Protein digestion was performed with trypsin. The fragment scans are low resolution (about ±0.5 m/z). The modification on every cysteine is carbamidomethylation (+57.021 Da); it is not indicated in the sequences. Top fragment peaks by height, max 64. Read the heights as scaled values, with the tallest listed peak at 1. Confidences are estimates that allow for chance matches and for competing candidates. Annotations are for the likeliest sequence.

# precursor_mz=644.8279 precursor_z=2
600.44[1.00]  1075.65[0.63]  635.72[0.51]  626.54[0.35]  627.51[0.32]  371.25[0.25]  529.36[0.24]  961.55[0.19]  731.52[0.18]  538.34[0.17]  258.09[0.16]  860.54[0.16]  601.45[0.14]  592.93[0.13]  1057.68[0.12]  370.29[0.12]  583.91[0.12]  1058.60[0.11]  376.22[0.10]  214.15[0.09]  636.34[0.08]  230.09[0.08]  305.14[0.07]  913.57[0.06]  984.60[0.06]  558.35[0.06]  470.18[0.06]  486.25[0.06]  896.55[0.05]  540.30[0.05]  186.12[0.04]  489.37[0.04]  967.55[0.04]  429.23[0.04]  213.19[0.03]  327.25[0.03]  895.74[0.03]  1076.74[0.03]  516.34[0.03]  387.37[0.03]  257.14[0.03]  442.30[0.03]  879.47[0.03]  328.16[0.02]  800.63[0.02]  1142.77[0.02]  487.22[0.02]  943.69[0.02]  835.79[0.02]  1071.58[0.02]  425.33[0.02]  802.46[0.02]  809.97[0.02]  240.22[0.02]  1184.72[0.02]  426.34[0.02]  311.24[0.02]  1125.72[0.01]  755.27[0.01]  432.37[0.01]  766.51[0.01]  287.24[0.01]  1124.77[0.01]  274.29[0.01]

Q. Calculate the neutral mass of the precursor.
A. Take the m/z, subtract 1.00728, multiply what remains by 2, and you get 1287.641 Da.

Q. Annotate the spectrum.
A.
305.14,y3 +SAK
376.22,y4 +A
489.37,y5 +I
731.52,y7 +NQ
860.54,y8 +E
961.55,y9 +T
1075.65,y10 +N
538.34,y10^2+
214.15,b2 +NV
429.23,b4 +NT
558.35,b5 +E
913.57,b8 +NQI
984.60,b9 +A
1071.58,b10 +S
1142.77,b11 +A
600.44,y6-17
943.69,y9-18
1057.68,y10-18
529.36,y10-18^2+
311.24,b3-17
540.30,b5-18
896.55,b8-17
967.55,b9-17
186.12,a2
635.72,parent-18^2+
601.45,y6-17 isotope
1076.74,y10 isotope

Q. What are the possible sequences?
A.
#1 NVNTENQIASAK	near certain, 99%

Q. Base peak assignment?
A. It is y6-17 at m/z 600.44: the last 6 residues (QIASAK), charge 1+ after loss of ammonia.

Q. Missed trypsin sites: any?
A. No missed cleavages.

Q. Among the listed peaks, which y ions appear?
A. y3, y4, y5, y7, y8, y9 and y10.

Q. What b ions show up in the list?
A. b2, b4, b5, b8, b9, b10 and b11.